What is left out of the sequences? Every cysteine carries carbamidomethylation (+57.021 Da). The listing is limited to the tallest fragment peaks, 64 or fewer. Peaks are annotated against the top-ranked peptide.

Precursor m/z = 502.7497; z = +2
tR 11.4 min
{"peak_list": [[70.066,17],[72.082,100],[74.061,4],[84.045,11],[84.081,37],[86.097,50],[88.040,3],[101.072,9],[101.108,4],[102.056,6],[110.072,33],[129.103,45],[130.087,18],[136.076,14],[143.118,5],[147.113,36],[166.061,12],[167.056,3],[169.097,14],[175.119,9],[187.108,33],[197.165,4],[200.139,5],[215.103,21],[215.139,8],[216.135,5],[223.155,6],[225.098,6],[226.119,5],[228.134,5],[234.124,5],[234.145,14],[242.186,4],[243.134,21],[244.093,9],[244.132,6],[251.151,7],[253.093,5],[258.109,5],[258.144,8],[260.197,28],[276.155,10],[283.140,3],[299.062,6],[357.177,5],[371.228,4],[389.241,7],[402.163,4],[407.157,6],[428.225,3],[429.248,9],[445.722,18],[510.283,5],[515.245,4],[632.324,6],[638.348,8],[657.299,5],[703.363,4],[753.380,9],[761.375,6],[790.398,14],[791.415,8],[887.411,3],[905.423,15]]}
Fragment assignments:
147.113  y1 +K
276.155  y2 +E
389.241  y3 +I
632.324  y5 +EN
703.363  y6 +A
790.398  y7 +S
905.423  y8 +D
215.103  b2 +VD
129.103  y1-18
130.087  y1-17
258.144  y2-18
371.228  y3-18
887.411  y8-18
187.108  a2
200.139  internal-NI-28
215.139  internal-IE-28
228.134  internal-NI
243.134  internal-IE
244.093  internal-EN
357.177  internal-ENI
402.163  internal-SAEN
72.082  imm V
84.045  imm E-18
84.081  imm K-17
86.097  imm L/I
88.040  imm D
101.108  imm K
102.056  imm E
Suggested sequence: VDSAENIEK
Estimated probability: 0.99
Modified residues: none | Chemical formula: C41H69N11O18 | Intensity explained: 62% | Bond coverage: 7 of 8 | Stretches of unproven order: E5-N6

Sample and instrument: Enzyme: trypsin. Which fragmentation method? HCD.